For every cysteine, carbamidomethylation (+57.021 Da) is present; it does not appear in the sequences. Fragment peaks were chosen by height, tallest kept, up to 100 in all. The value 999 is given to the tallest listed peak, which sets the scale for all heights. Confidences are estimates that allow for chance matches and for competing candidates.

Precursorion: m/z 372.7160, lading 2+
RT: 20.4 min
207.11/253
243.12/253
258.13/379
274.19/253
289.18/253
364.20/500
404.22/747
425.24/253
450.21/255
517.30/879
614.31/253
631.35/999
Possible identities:
#1 LNIGAEK (0.95)
PTMs: none
Formula: C32H57N9O11
Theoretical neutral mass: 743.4178 Da
Matched intensity: 64%
Cleavages seen: 3 of 6
Protein match: Sphingosine 1-phosphate receptor 1 (S1pr1, O08530)
Position in protein: 35-41
Organism: Mus musculus
Neutral mass: 743.417 Da
Residues the ladder does not order: G4-K7
Fragment matches:
364.20,precursor-NH3++
404.22,y4
517.30,y5
614.31,y6-NH3
631.35,y6

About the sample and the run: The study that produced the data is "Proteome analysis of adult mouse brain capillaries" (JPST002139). This one is from Mus musculus. The study sets up a method to isolate brain capillaries from a single mouse brain for proteomic analysis of the blood-brain barrier. This deposit holds the adult mouse data: brain capillary fractions and whole brain lysates, later compared with neonatal capillary fractions. The sample: time: adult. Protease: trypsin. The instrument was TripleTOF 5600.